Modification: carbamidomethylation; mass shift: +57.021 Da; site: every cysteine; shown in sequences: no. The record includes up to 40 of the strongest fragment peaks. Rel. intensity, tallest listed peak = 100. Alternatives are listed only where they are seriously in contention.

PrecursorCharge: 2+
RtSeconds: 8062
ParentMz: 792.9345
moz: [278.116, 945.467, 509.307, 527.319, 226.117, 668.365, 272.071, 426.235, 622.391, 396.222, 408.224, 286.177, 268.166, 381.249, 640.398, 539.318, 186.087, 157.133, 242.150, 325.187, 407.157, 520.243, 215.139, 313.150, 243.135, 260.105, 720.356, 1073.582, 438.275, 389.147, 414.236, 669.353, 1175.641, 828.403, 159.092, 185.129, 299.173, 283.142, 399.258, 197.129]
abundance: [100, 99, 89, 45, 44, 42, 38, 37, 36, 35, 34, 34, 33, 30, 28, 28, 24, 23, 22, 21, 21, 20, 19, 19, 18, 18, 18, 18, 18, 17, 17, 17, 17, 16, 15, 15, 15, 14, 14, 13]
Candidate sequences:
#1 AITIAGIPQSIIECV (leaning)
#2 AITIAGIPQSLIECV (doubtful)
Measured neutral mass: 1583.854 Da
Peak annotations for the leading candidate: y2 at 278.116 | y8 at 945.467 | b6-H2O at 509.307 | b6 at 527.319 | internal PQ at 226.117 | internal IPQS at 426.235 | b7-H2O at 622.391 | internal GIPQ at 396.222 | b3 at 286.177 | b3-H2O at 268.166 | b4-H2O at 381.249 | b7 at 640.398 | internal PQSII at 539.318 | a2 at 157.133 | internal IAG at 242.150 | y3 at 407.157 | y4 at 520.243 | internal IT at 215.139 | internal PQS at 313.150 | internal IE at 243.135 | y2-H2O at 260.105 | y6 at 720.356 | y3-H2O at 389.147 | b2 at 185.129 | b4 at 399.258 | internal IT-H2O at 197.129

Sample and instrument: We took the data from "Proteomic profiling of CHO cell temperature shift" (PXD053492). Source species: Cricetulus griseus. Proteins were subjected to digestion with trypsin. The peptide ions were fragmented by HCD; the mass spectrometer was Orbitrap Eclipse.